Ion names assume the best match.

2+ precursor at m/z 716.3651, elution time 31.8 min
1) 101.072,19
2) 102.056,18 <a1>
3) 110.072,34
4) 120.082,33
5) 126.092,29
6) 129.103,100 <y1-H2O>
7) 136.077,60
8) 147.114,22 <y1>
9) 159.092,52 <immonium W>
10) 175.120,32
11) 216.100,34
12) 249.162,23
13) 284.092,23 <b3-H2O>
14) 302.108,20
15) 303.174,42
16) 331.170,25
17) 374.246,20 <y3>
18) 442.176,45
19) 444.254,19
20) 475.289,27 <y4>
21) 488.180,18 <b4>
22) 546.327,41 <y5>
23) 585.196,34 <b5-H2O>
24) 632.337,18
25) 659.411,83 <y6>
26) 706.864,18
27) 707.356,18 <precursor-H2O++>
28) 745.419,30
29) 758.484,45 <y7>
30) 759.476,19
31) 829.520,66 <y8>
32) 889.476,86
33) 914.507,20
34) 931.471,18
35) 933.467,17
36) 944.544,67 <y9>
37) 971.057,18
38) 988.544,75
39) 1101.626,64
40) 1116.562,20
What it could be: {"EGDWDAVLATNLK": "99%"}
Elemental formula: C63H98N16O22; Monoisotopic mass: 1430.7042 Da; Intensity explained: 44%; Precursor neutral mass: 1430.716 Da

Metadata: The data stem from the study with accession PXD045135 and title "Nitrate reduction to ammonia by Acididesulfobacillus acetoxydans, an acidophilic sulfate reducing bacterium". organism=Acididesulfobacillus acetoxydans. Experimental condition: strain: DSM 29876; material: cells; medium: anoxic basal medium with glycerol and yeast extract; time: mid-exponential phase; treatment: nitrate as electron acceptor (20 mM nitrate). Cleavage enzyme: trypsin. Acquisition: HCD on Orbitrap Exploris 480.